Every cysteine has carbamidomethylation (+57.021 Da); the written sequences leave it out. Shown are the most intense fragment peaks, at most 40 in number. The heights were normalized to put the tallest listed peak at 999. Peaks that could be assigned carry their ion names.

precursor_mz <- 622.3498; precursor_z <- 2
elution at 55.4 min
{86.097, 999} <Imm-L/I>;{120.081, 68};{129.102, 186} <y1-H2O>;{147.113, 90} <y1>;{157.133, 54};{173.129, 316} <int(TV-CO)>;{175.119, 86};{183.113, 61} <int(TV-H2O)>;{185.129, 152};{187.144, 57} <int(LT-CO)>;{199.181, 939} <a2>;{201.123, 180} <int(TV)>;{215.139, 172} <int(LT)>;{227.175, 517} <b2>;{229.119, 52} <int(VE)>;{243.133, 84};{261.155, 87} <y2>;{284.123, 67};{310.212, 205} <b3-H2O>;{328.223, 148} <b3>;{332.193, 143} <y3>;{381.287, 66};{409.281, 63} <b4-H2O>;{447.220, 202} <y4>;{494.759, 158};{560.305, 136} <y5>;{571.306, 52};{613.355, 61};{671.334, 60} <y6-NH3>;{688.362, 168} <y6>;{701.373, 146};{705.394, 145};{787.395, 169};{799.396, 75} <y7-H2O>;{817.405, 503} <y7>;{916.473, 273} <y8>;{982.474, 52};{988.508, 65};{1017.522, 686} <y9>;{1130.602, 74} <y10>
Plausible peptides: {"LLTVEQIDANK": 0.99}
Formula: C54H94N14O19; Calculated monoisotopic mass: 1242.6820 Da; Share of listed intensity explained: 82%; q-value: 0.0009; Protein: Tyrosine--tRNA ligase (tyrS, A0ABX6EF44); Neutral mass: 1242.685 Da; Order not shown by the fragments: none

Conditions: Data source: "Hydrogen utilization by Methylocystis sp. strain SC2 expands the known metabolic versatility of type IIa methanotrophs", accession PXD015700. Origin (species): Methylocystis hydrogenophila. The protease here was trypsin. Instrument of acquisition: Q Exactive.